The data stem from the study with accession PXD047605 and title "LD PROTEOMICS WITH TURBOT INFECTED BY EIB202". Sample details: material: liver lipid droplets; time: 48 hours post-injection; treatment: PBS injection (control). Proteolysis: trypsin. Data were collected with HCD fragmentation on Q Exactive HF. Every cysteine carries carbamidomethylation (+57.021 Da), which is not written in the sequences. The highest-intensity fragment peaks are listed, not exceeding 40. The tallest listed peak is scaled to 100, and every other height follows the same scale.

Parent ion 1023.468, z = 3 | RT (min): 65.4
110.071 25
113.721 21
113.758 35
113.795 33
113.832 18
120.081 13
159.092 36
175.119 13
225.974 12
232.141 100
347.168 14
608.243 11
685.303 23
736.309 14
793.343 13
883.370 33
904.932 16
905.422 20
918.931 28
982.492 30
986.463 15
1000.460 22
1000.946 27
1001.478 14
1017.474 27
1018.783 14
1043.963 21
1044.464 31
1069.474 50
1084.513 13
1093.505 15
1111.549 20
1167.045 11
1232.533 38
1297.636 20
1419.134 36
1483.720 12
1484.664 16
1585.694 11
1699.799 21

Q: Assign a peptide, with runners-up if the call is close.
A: RLPCVQLDEWWTDHYSVFQCTN(+0.98)GR [99%]

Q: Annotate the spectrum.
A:
ion	m/z
y1	175.119
y2	232.141
y3	347.168
y5	608.243
y6	736.309
y7	883.370
y9	1069.474
y10	1232.533
y11++	685.303
y13	1585.694
y13++	793.343
b9	1111.549
b10	1297.636
b11	1483.720
b13	1699.799
b14++	918.931
b15++	1000.460
b16++	1043.963
b17++	1093.505
b18++	1167.045
b22++	1419.134
b17-H2O++	1084.513
parent-H2O+++	1017.474
imm(H)	110.071
imm(F)	120.081
imm(W)	159.092
b16++ 13C	1044.464

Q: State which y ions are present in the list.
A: y1, y2, y3, y5, y6, y7, y9, y10, y11 and y13.

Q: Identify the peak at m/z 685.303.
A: The peak at m/z 685.303 is y11++: the last 11 residues (HYSVFQCTNGR), charge 2+.